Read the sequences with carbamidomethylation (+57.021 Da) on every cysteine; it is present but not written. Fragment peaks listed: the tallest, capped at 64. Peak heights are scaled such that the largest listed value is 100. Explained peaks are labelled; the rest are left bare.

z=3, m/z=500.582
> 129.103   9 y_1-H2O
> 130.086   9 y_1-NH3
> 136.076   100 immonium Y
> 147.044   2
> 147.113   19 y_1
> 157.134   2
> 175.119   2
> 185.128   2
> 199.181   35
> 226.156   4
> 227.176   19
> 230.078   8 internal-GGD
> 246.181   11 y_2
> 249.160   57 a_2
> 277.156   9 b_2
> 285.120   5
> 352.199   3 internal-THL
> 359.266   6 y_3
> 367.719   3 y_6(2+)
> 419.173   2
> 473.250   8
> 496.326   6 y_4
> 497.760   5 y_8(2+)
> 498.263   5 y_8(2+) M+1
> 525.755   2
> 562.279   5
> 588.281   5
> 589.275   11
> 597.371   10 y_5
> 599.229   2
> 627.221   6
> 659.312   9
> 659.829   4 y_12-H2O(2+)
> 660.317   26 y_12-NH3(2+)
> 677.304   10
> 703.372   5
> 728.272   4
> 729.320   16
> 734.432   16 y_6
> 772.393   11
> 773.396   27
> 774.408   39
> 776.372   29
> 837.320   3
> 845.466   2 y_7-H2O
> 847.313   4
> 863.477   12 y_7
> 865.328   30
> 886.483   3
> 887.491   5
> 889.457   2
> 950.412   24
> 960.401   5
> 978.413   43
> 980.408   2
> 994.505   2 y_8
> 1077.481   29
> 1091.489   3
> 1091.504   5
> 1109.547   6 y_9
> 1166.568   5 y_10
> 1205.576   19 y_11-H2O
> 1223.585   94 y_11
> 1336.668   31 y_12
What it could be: {"YLGGDMEHTHLVK": "high, 99%"}
Modified residues: none | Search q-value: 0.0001 | Measured neutral mass: 1498.724 Da

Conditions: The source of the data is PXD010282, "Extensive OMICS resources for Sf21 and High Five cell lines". Species listed for the study: Spodoptera frugiperda and Trichoplusia ni. Recorded for this sample: strain: High Five; material: cells; extract: tryptic peptides, high pH reversed-phase prefractionated; method: MaxQuant Andromeda peak list, HCD FTMS. The peptides result from digestion with trypsin. These are deconvoluted peaks, so an ion of higher charge, the precursor included, can appear at its 1+ m/z.